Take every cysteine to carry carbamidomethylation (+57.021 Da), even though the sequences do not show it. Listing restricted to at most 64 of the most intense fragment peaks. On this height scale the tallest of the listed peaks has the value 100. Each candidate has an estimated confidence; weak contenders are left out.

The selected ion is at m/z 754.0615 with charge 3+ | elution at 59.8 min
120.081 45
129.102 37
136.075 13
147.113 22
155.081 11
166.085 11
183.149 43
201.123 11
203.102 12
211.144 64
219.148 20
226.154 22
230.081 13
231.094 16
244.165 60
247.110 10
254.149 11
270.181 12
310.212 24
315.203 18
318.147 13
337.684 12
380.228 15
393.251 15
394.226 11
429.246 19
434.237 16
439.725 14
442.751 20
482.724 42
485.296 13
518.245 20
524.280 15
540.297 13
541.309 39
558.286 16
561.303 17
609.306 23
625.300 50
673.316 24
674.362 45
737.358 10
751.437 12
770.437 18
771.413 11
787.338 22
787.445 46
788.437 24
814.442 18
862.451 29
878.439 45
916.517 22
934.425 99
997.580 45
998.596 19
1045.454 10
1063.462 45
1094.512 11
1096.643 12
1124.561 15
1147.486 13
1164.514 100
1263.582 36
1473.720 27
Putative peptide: FVKGNQLPLVTEFNDENAPK (very strong, 99%)
Modified residues: none
Molecular formula: C102H158N26O32
Calculated monoisotopic mass: 2259.1535 Da
Precursor mass error: +4.0 ppm
Matched intensity: 60%
Bonds covered: 13 of 19
Source protein: Protein disulfide-isomerase (pdi-2, A0A2B4RVE6)
Residues: 224-243
Taxon: Stylophora pistillata
Residues the ladder does not order: F1-Q6, F13-N14
Annotation:
120.081 F immonium
129.102 y(1)-H2O
147.113 y(1)
183.149 int. LP-CO
201.123 int. VT
211.144 int. LP
219.148 a(2)
226.154 y(2)-H2O
244.165 y(2)
310.212 int. PLV
315.203 y(3)
337.684 b(6)++
394.226 b(7)++
429.246 y(4)
434.237 b(8)-NH3++
442.751 b(8)++
558.286 y(5)
673.316 y(6)
674.362 b(6)
737.358 y(13)++
787.445 b(7)
934.425 y(8)
997.580 b(9)
1045.454 y(9)-H2O
1063.462 y(9)
1096.643 b(10)
1147.486 y(10)-NH3
1164.514 y(10)
1263.582 y(11)
1473.720 y(13)

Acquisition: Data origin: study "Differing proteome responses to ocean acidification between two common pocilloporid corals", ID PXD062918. Sample origin: Stylophora pistillata. Conditions of this sample: material: whole body tissue; treatment: seawater pCO2 ~940 ppm; time: 62 days; medium: seawater at 28 C; method: Q Exactive HF, label-free. enzyme=trypsin. Fragmentation | HCD.